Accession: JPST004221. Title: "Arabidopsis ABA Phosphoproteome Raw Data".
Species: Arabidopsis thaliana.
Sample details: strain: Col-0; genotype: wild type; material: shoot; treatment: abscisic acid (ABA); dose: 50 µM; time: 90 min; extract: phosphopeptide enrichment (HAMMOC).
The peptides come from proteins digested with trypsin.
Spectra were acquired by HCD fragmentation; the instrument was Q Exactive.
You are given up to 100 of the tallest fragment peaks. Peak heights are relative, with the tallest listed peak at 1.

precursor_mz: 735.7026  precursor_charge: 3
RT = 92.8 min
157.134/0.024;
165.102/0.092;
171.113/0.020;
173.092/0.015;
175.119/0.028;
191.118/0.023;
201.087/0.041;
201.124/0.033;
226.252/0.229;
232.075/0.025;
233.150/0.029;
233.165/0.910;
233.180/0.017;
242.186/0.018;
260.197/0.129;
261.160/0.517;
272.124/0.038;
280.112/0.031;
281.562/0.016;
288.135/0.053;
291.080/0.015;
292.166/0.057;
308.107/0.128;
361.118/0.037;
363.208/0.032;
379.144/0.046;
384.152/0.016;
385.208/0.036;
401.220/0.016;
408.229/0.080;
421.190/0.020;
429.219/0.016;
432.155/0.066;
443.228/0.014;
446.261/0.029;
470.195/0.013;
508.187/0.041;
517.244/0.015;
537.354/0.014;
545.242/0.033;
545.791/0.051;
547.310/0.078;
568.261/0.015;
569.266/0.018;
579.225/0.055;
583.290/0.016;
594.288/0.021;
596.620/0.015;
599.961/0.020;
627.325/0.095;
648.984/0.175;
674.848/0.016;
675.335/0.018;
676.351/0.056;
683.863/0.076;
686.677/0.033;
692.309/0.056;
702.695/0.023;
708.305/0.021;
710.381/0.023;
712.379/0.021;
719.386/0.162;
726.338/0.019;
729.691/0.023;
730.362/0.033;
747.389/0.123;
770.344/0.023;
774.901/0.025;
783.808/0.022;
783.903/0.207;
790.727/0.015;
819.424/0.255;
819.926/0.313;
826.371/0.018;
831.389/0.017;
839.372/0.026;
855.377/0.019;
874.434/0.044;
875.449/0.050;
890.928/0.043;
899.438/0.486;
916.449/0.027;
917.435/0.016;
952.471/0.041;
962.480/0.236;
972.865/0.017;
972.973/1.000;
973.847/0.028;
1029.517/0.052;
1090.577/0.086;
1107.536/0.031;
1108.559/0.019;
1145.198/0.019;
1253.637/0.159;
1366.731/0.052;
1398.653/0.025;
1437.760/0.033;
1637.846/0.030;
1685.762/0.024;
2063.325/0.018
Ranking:
- FLFC(cam)AEAIYKSQAETGEIK: 99%
Modifications: carbamidomethylation on C4 | Molecular formula: C100H153N23O31S | Monoisotopic mass: 2204.0824 Da | Error: +1.6 ppm | Bonds covered: 16 of 18 | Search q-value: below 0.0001 | Precursor neutral mass: 2204.086 Da
Peak annotations:
173.092  internal-AE-CO
201.087  internal-AE
232.075  internal-C(cam)A
233.165  a2
242.186  y2-H2O
260.197  y2
261.160  b2
272.124  internal-AEA
280.112  internal-FC(cam)-CO
292.166  internal-YK
308.107  internal-FC(cam)
361.118  internal-C(cam)AE
379.144  internal-FC(cam)A
385.208  internal-AEAI
408.229  b3
421.190  internal-LFC(cam)
429.219  y8-H2O^2
432.155  internal-C(cam)AEA
446.261  y4
508.187  internal-FC(cam)AE
545.791  y10^2
547.310  y5
568.261  b4
599.961  y16^3
627.325  y11^2
648.984  y17^3
676.351  y6
683.863  y12^2
686.677  y18^3
710.381  y13-H2O^2
719.386  y13^2
730.362  y7-NH3
747.389  y7
774.901  y14-H2O^2
783.903  y14^2
819.424  y15^2
819.926  y15^2 13C
839.372  b7
875.449  y8
890.928  y16-NH3^2
899.438  y16^2
962.480  y9
972.973  y17^2
1029.517  y18^2
1090.577  y10
1253.637  y11
1366.731  y12
1437.760  y13
1637.846  y15